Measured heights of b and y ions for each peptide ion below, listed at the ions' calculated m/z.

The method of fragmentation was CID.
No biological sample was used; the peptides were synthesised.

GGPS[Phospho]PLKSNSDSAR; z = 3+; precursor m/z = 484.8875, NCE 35
268.127 7.7 [y5++];
325.149 7.7 [y6++];
333.188 19.2 [y3];
359.170 11.5 [b7++];
368.665 15.4 [y7++];
379.101 7.7 [b4];
402.686 11.5 [b8++];
432.712 15.4 [y8++];
448.215 30.8 [y4];
459.708 19.2 [b9++];
476.154 23.1 [b5];
503.224 11.5 [b10++];
535.247 38.5 [y5];
537.781 100.0 [y10++];
560.737 7.7 [b11++];
589.238 7.7 [b6];
621.280 23.1 [y11++];
649.290 7.7 [y6];
669.806 15.4 [y12++];
717.333 11.5 [b7];
736.322 3.8 [y7]

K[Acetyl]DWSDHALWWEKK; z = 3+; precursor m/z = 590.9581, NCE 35
275.208 10.0 [y2];
286.140 14.0 [b2];
388.708 3.0 [y5++];
404.250 2.0 [y3];
406.172 15.0 [b6++];
441.691 16.0 [b7++];
445.250 2.0 [y6++];
472.219 8.0 [b3];
480.769 4.0 [y7++];
498.233 4.0 [b8++];
549.298 22.0 [y8++];
559.251 2.0 [b4];
606.812 3.0 [y9++];
650.328 20.0 [y10++];
674.278 6.0 [b5];
684.312 6.0 [b10++];
743.367 100.0 [y11++];
748.833 12.0 [b11++];
776.409 19.0 [y5];
800.881 28.0 [y12++];
811.337 3.0 [b6];
812.881 3.0 [b12++];
882.374 4.0 [b7];
889.493 12.0 [y6];
960.530 6.0 [y7];
995.458 8.0 [b8];
1097.589 1.0 [y8];
1181.537 5.0 [b9];
1367.617 2.0 [b10];
1496.659 2.0 [b11]

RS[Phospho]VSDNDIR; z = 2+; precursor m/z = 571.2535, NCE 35
175.119 3.0 [y1];
288.203 100.0 [y2];
324.107 2.0 [b2];
517.273 10.0 [y4];
625.234 4.0 [b5];
632.300 1.0 [y5];
719.332 3.0 [y6];
739.277 2.0 [b6];
818.400 3.0 [y7];
854.304 37.0 [b7];
967.388 2.0 [b8]

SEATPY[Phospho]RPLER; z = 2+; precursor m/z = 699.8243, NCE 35
217.082 13.0 [b2];
288.119 12.0 [b3];
304.162 32.0 [y2];
335.703 1.0 [y5++];
389.167 10.0 [b4];
417.246 5.0 [y3];
457.218 9.0 [y6++];
486.219 8.0 [b5];
491.705 3.0 [b8++];
505.745 100.0 [y7++];
514.298 38.0 [y4];
548.247 3.0 [b9++];
556.268 51.0 [y8++];
591.787 78.0 [y9++];
612.768 34.0 [b10++];
656.308 41.0 [y10++];
670.399 36.0 [y5];
729.249 2.0 [b6];
885.350 18.0 [b7];
913.429 13.0 [y6];
982.403 4.0 [b8];
1010.482 88.0 [y7];
1095.487 58.0 [b9];
1111.530 8.0 [y8];
1182.567 7.0 [y9];
1224.530 67.0 [b10];
1311.609 3.0 [y10]

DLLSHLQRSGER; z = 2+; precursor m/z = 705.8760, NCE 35
229.118 1.0 [b2];
361.183 1.0 [y3];
448.215 5.0 [y4];
491.762 3.0 [y8++];
535.279 3.0 [y9++];
566.293 3.0 [b5];
591.821 6.0 [y10++];
604.316 2.0 [y5];
618.820 5.0 [b11++];
648.363 100.0 [y11++];
679.377 6.0 [b6];
807.436 2.0 [b7];
963.537 2.0 [b8];
1236.633 11.0 [b11]

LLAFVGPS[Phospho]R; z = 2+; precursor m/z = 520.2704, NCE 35
175.119 6.0 [y1];
227.175 35.0 [b2];
298.213 20.0 [b3];
342.117 7.0 [y2];
371.668 1.0 [y6++];
407.186 21.0 [y7++];
439.170 10.0 [y3];
445.281 70.0 [b4];
463.728 11.0 [y8++];
496.192 100.0 [y4];
544.349 50.0 [b5];
595.260 37.0 [y5];
601.371 15.0 [b6];
698.424 4.0 [b7];
742.328 23.0 [y6];
813.365 52.0 [y7];
865.422 2.0 [b8];
926.450 2.0 [y8]

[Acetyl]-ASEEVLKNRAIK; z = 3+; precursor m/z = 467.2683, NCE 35
365.240 1.0 [y6++];
421.782 2.0 [y7++];
535.838 16.0 [y9++];
558.241 2.0 [b5];
570.804 3.0 [b10++];
600.359 8.0 [y10++];
601.378 8.0 [y5];
627.346 4.0 [b11++];
643.875 100.0 [y11++]

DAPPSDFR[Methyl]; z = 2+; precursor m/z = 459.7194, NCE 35
187.071 1.0 [b2];
284.124 1.0 [b3];
336.203 1.0 [y2];
366.687 100.0 [y6++];
451.230 2.0 [y3];
635.315 5.0 [y5];
732.367 4.0 [y6]

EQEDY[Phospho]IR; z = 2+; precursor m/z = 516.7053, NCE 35
175.119 30.0 [y1];
258.108 6.0 [b2];
288.203 70.0 [y2];
387.151 2.0 [b3];
388.155 31.0 [y5++];
452.184 1.0 [y6++];
502.178 3.0 [b4];
531.233 53.0 [y3];
646.260 100.0 [y4];
745.208 1.0 [b5];
775.302 62.0 [y5];
858.292 2.0 [b6]